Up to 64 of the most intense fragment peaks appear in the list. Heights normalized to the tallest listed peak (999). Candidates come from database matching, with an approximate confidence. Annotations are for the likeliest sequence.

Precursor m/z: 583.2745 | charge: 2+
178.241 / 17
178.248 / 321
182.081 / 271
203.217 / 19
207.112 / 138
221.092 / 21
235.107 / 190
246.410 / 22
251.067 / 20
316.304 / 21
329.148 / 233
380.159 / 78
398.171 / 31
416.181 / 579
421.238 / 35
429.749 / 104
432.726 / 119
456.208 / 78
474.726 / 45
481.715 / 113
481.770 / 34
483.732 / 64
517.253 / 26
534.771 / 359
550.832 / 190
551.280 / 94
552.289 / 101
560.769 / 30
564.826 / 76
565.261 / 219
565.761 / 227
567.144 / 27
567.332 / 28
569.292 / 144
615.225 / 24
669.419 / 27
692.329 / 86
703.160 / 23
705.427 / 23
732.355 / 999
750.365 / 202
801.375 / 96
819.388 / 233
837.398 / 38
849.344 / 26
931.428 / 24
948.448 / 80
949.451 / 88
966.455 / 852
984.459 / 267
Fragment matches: 182.081 is y1 +Y, 329.148 is y2 +F, 416.181 is y3 +S, 692.329 is y5 +LY, 750.365 is b6, 837.398 is b7 +S, 984.459 is b8 +F, 398.171 is y3-H2O, 456.208 is b4-H2O, 569.292 is b5-H2O, 732.355 is b6-H2O, 819.388 is b7-H2O, 966.455 is b8-H2O, 483.732 is b8-H2O^2+, 207.112 is internal-SF-CO, 235.107 is internal-SF
Candidates:
1. ESEKLYSFY, confident, 99%
PTMs: none
Precursor error: +0.5 ppm
Bond coverage: 4 of 8
Source protein: Histone-lysine N-methyltransferase SMYD3 (SMYD3, Q9H7B4)
Species: Homo sapiens
Precursor neutral mass: 1164.534 Da

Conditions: Source species: Homo sapiens. Recorded for this sample: material: CD34-enriched hematopoietic progenitor cells from mobilized blood; clinical group: benign (no hematological malignancy); extract: HLA class I peptides (W6/32 immunoaffinity); method: nano-LC-MS/MS, Orbitrap Fusion Lumos, CID, positive. Digestion enzyme: none used. Precursors were fragmented using CID.